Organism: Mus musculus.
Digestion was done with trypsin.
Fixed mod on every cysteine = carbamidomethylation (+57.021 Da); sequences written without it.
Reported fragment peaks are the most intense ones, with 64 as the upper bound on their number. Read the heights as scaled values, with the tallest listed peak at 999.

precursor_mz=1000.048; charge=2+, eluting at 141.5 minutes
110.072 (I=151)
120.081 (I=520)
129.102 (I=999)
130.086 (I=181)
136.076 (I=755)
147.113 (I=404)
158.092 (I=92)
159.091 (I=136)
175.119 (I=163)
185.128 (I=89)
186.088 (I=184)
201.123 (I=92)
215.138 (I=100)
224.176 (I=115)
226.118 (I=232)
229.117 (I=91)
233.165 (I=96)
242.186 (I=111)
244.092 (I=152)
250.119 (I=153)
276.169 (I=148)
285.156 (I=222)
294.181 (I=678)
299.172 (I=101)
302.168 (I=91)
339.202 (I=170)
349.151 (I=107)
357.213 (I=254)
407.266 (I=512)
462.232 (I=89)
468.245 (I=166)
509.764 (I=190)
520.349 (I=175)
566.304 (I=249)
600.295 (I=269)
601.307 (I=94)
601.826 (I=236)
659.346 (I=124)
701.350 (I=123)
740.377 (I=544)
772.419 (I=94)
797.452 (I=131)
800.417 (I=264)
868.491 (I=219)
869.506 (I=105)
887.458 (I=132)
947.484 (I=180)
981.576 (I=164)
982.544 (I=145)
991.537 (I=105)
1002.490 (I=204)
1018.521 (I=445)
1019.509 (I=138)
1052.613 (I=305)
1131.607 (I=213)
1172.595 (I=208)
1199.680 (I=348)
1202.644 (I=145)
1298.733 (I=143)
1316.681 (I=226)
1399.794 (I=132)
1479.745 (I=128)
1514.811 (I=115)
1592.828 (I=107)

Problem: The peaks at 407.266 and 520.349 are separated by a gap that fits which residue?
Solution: The peaks are 113.083 apart, matching leucine or isoleucine (L/I) with residue mass 113.084.

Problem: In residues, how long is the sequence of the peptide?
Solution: Peptide length = 17 residues.

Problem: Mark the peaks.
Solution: {"immonium F": 120.081, "y1-H2O": 129.102, "y1-NH3": 130.086, "immonium Y": 136.076, "y1": 147.113, "internal AN-CO": 158.092, "internal AL": 185.128, "internal AN": 186.088, "internal TV": 201.123, "b2-H2O": 224.176, "internal LD": 229.117, "b2": 242.186, "internal DQ": 244.092, "y2-H2O": 276.169, "y2": 294.181, "internal LAN": 299.172, "b3-H2O": 339.202, "internal ANY": 349.151, "b3": 357.213, "y3": 407.266, "internal LANY": 462.232, "b4-NH3": 468.245, "b9²⁺": 509.764, "y4": 520.349, "b10²⁺": 566.304, "b5": 600.295, "b11²⁺": 601.826, "b6": 701.350, "b13²⁺": 740.377, "a7": 772.419, "y6": 797.452, "b7": 800.417, "y7": 868.491, "b8": 947.484, "y8": 981.576, "parent-NH3²⁺": 991.537, "b9": 1018.521, "y9": 1052.613, "b10": 1131.607, "y10": 1199.680, "b11": 1202.644, "b12": 1316.681, "y12": 1399.794, "b13": 1479.745, "y13": 1514.811, "b14": 1592.828}

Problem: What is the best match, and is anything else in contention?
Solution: KLDQDTVFALANYILFK
Certainty: almost certain
Alternative assignments: none

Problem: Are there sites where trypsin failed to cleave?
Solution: The peptide has 1, after K1.

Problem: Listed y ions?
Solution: y1, y2, y3, y4, y6, y7, y8, y9, y10, y12 and y13.

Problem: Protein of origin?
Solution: Alpha-1-antitrypsin 1-1 (Serpina1a, P07758), residues 193 to 209 (other genes whose proteins hold it: 2).

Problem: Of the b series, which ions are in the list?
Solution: b2, b3, b5, b6, b7, b8, b9, b10, b11, b12, b13 and b14.